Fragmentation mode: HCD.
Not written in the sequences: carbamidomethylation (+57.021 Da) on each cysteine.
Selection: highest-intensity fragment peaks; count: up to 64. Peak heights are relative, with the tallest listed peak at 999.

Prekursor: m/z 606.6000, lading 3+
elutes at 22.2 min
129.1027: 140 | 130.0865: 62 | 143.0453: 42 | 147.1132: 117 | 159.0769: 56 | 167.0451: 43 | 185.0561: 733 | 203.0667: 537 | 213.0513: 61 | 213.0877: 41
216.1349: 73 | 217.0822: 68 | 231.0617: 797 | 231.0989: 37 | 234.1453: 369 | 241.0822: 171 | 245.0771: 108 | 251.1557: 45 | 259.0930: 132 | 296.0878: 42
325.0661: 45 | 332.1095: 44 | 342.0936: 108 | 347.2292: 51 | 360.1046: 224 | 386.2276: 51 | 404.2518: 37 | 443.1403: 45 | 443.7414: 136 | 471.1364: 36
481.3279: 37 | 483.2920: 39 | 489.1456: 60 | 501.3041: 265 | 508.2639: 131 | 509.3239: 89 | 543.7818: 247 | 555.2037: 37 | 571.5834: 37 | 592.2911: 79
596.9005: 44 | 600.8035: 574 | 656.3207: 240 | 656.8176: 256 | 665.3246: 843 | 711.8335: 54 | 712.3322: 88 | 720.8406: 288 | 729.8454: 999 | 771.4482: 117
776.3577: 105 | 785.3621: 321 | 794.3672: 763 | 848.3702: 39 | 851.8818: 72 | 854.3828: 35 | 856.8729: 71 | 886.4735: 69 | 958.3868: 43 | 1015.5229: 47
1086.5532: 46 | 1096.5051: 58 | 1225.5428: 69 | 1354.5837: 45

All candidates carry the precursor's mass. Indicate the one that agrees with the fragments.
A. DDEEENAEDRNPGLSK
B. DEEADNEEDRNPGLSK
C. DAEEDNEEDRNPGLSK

A fits best.

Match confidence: secure
Fragment ions: 129.1027 = y(1)-H2O; 130.0865 = y(1)-NH3; 147.1132 = y(1); 203.0667 = a(2); 213.0513 = b(2)-H2O; 216.1349 = y(2)-H2O; 217.0822 = int DE-CO; 231.0617 = b(2); 231.0989 = int EE-CO; 234.1453 = y(2); 241.0822 = int EE-H2O; 245.0771 = int DE; 251.1557 = y(5)(2+); 259.0930 = int EE; 332.1095 = a(3); 342.0936 = b(3)-H2O; 347.2292 = y(3); 360.1046 = b(3); 386.2276 = y(7)(2+); 404.2518 = y(4); 443.7414 = y(8)(2+); 471.1364 = b(4)-H2O; 483.2920 = y(5)-H2O; 489.1456 = b(4); 501.3041 = y(5); 508.2639 = y(9)(2+); 543.7818 = y(10)(2+); 592.2911 = y(11)-NH3(2+); 600.8035 = y(11)(2+); 656.3207 = y(12)-H2O(2+); 656.8176 = y(12)-NH3(2+); 665.3246 = y(12)(2+); 720.8406 = y(13)-H2O(2+); 729.8454 = y(13)(2+); 771.4482 = y(7); 785.3621 = y(14)-H2O(2+); 794.3672 = y(14)(2+); 851.8818 = y(15)(2+); 886.4735 = y(8); 1015.5229 = y(9); 1086.5532 = y(10)